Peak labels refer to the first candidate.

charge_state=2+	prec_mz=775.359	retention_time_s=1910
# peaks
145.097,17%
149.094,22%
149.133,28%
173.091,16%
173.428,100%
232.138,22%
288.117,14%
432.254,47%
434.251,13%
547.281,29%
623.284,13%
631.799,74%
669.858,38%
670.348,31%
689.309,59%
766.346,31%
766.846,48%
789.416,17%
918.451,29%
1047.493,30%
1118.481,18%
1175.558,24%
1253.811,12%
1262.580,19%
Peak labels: a_2 at 145.10, b_2 at 173.09, y_2 at 232.14, b_3 at 288.12, y_4 at 432.25, y_5 at 547.28, y_12-NH3^2+ at 623.28, y_12^2+ at 631.80, y_13^2+ at 689.31, precursor-H2O^2+ at 766.35, precursor-NH3^2+ at 766.85, y_7 at 789.42, y_8 at 918.45, y_9 at 1047.49, y_11 at 1175.56, y_12 at 1262.58
Hits:
1) TADSGAEENKDSLGR - secure
Formula: C60H100N20O28 | Calculated monoisotopic mass: 1548.7016 Da | Share of listed intensity explained: 65% | Bonds covered: 9 of 14 | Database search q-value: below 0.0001 | Protein: Phosphoenolpyruvate-dependent sugar phosphotransferase system, EIIA 2 (CLOSTASPAR_01687, C0CXG6) | Protein positions: 319-333 | Species: [Clostridium] asparagiforme | Measured neutral mass: 1548.703 Da

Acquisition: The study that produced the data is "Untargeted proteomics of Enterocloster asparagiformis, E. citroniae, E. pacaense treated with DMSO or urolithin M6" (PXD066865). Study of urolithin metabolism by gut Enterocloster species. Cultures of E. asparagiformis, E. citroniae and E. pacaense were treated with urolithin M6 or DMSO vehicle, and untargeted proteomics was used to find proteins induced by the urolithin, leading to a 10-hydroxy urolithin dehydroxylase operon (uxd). Experimental condition: material: cell lysate; treatment: vehicle (DMSO); time: 4 h. Digest: trypsin. The instrument in this experiment was Orbitrap Fusion.